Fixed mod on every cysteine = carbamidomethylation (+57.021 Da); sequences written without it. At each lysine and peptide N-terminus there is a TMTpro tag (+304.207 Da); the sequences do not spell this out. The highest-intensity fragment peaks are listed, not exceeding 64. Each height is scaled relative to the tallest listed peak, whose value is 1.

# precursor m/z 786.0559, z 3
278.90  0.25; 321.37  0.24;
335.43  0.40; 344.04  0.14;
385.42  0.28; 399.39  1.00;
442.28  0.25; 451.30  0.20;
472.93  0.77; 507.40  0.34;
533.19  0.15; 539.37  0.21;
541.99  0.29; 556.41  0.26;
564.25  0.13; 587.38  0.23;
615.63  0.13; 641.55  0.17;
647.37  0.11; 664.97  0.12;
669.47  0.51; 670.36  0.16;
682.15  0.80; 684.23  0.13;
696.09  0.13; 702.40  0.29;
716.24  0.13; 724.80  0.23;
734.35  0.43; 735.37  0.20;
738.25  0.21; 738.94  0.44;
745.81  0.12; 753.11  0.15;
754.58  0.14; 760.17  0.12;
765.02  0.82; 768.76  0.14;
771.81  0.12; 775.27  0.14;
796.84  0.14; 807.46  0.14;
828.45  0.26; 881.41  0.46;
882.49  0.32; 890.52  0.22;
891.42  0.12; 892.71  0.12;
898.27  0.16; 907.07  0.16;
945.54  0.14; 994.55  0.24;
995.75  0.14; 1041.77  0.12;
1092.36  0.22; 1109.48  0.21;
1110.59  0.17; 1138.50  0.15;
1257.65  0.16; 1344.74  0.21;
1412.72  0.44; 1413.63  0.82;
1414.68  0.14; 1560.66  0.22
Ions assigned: 647.37 y5, 734.35 y6, 881.41 y7, 994.55 y8, 1109.48 y9, 1412.72 y12, 442.28 b1, 556.41 b2, 278.90 b2(2+), 669.47 b3, 335.43 b3(2+), 399.39 b4(2+), 472.93 b5(2+), 507.40 b6(2+), 682.15 b9(2+), 539.37 b2-17, 615.63 b8-18(2+), 1344.74 b9-18, 641.55 a3, 670.36 b3 13C, 735.37 y6 13C, 882.49 y7 13C, 1110.59 y9 13C
First choice: HNIQFS[Dehydrated]SFDIFSDEEVR
ID confidence: likely, 80%
Runners-up: HNIQFSS[Dehydrated]FDIFSDEEVR (unlikely, 10%)
Protein: Glutaredoxin-3 (GLRX3, O76003)
Position in protein: 172-188
Organism: Homo sapiens

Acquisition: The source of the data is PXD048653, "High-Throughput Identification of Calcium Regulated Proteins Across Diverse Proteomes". The sample material stems from Homo sapiens. Sample details: strain: HEK293T; material: cell lysate, soluble fraction after heating; treatment: thermal gradient 42-62 °C (PISA); fraction: 3. The proteins underwent trypsin digestion. Setup: Orbitrap Eclipse, CID. Fragments were measured at unit resolution, so match them within 0.5 m/z.